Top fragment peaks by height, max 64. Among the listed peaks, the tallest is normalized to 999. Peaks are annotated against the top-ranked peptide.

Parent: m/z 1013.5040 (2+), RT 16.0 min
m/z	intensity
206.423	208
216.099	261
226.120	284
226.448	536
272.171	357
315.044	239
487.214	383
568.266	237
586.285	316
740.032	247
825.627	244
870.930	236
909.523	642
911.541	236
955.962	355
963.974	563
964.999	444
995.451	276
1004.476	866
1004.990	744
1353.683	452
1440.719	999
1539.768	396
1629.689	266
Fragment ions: y14 (1440.719) | precursor-NH3^2 (1004.990) | y9 (909.523) | y13 (1353.683) | y15 (1539.768) | b5 (487.214) | y2 (272.171) | b6 (586.285) | b2 (216.099) | b6-H2O (568.266)
Match: NTAEAVSSENNPGGAVQKPR, probability 90%
Modified residues: none
Formula: C82H136N28O32
Calculated monoisotopic mass: 2024.9875 Da
Precursor mass error: +2.9 ppm
Intensity explained: 49%
Cleavages seen: 6 of 19
Measured neutral mass: 2024.993 Da
Order not fixed by the main ion series: N1-T2, A3-A5, S8-N11, P12-K18, P19-R20

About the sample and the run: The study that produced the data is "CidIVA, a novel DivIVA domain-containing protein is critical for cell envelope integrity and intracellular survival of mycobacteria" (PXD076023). Sample conditions: organism: Mycobacterium smegmatis; material: cell lysate immunoprecipitate; treatment: anti-FLAG pull-down; time: 12 h growth. Protein cleavage by trypsin. Peptides were fragmented with HCD and the spectra were recorded on orbitrap.